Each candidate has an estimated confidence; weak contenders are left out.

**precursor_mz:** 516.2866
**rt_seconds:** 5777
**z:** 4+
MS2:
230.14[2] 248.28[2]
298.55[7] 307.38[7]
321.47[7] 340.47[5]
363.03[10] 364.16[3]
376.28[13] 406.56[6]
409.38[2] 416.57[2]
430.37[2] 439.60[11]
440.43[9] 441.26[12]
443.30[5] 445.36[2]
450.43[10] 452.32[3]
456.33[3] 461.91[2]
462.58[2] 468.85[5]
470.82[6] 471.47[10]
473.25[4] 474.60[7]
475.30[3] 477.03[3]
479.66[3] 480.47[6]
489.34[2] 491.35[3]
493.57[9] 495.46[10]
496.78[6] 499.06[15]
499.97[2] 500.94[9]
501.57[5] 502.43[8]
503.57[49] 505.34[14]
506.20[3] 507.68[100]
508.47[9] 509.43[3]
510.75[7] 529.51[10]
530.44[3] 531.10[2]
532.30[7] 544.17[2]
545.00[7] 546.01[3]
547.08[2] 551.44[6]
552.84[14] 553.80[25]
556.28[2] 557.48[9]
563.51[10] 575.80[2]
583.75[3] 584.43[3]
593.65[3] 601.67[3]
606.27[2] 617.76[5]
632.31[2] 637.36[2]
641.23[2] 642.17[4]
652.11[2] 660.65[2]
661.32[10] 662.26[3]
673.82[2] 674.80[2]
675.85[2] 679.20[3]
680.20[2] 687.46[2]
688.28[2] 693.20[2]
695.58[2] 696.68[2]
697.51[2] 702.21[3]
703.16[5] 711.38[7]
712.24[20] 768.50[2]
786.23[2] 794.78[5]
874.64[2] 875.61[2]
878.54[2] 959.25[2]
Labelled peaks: y1 (376.28), y2 (475.30), y3 (532.30), y6^2 (439.60), y7^2 (503.57), y8^2 (552.84), b2 (443.30), b8^2 (529.51), y10^2 or y4-18 (661.32)
Top hit: [TMT6plex]-VNPTTSEVQPTM[Oxidation]GVK[TMT6plex] - high, 99%
Modifications: a TMT 6/10/11-plex tag on the N-terminus, oxidation on M12 and a TMT 6/10/11-plex tag on K15 | Calculated monoisotopic mass: 2061.1182 Da | Precursor error: -0.4 ppm | Cleavages seen: 7 of 14 | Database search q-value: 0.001

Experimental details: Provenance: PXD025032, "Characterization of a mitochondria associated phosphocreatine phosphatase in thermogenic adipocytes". This sample is of Mus musculus origin. For digestion, trypsin was used. Spectra from Orbitrap Fusion Lumos, fragmentation method CID. Fragment masses are of low resolution, good to about 0.5 m/z.